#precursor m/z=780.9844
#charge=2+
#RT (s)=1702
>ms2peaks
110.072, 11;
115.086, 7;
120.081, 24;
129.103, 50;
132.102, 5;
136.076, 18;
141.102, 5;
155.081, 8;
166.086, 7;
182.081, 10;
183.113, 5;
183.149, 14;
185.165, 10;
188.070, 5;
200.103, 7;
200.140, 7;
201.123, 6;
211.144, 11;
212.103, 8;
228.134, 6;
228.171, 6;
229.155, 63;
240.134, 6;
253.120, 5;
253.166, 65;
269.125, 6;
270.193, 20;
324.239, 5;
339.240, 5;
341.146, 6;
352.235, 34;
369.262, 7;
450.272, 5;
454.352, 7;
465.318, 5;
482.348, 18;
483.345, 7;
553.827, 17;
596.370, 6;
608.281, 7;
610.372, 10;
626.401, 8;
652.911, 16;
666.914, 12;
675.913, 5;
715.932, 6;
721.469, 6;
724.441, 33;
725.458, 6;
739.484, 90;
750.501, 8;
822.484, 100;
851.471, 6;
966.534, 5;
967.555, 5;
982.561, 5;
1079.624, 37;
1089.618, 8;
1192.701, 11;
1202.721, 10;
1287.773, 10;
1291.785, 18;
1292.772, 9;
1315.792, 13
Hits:
1) LRVLPAGDQRLLPL (0.99)
Molecular formula: C71H125N21O18 | Share of listed intensity explained: 64% | Protein match: Plastocyanin-like domain-containing protein (NITMOv2_3660, A0A0K2GHG0) | Taxon: Nitrospira moscoviensis | Precursor neutral mass: 1559.954 Da | Order not shown by the fragments: A6-D8, Q9-R10
Peak labels: y1 132.10; y2 229.16; y6 739.48; y9 982.56; y10 1079.62; y11 1192.70; y12 1291.79; y13++ 724.44; b2 270.19; b3 369.26; b4 482.35; b8 822.48; b10++ 553.83; b11++ 610.37; b12++ 666.91; y2-H2O 211.14; y13-NH3++ 715.93; b2-NH3 253.17; b3-NH3 352.24; b4-NH3 465.32; b10-NH3 1089.62; b11-NH3 1202.72; b12-NH3 1315.79; a4 454.35; internal-PAGD 341.15

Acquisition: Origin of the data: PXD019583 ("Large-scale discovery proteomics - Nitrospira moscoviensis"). The origin of the sample is Nitrospira moscoviensis. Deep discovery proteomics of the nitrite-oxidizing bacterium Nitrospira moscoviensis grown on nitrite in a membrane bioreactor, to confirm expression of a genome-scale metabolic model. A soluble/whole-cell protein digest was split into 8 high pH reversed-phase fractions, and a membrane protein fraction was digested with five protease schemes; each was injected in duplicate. Sample conditions: strain: M-1; genome: NZ_CP011801.1; material: cells; medium: NOB mineral salts medium with nitrite; setting: membrane bioreactor, steady state; extract: membrane protein fraction (DDM solubilised). The digesting enzyme was chymotrypsin. The peptides were measured on Q Exactive.